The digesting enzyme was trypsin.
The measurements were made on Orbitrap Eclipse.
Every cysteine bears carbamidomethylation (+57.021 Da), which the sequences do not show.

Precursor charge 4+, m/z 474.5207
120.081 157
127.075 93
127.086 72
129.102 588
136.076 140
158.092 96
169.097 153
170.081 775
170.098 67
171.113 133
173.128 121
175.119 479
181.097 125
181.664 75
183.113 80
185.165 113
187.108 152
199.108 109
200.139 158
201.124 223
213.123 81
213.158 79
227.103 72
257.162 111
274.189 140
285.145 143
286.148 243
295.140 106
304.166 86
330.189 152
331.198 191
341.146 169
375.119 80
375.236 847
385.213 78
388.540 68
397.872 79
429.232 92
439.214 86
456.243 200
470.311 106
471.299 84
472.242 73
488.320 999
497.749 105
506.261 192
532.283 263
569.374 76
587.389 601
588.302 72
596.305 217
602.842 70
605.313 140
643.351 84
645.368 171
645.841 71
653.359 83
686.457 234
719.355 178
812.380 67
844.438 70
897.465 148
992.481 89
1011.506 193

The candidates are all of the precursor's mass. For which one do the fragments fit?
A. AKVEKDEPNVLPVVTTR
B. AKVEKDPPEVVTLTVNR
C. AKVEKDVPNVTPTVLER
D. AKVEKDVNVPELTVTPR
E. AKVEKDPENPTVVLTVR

Answer: E

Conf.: 98%
Marked peaks:
175.119: y(1)
274.189: y(2)
375.236: y(3)
488.320: y(4)
587.389: y(5)
686.457: y(6)
200.139: b(2)
897.465: b(8)
1011.506: b(9)
506.261: b(9)++
605.313: b(11)++
158.092: y(1)-NH3
257.162: y(2)-NH3
470.311: y(4)-H2O
471.299: y(4)-NH3
569.374: y(5)-H2O
183.113: b(2)-NH3
653.359: b(6)-H2O
497.749: b(9)-NH3++
596.305: b(11)-H2O++
645.841: b(12)-H2O++
171.113: internal PT-CO
173.128: internal TV-CO
181.097: internal PT-H2O
185.165: internal VL-CO
199.108: internal PT
201.124: internal TV
213.158: internal VL
227.103: internal PE
341.146: internal PEN
472.242: internal VEKD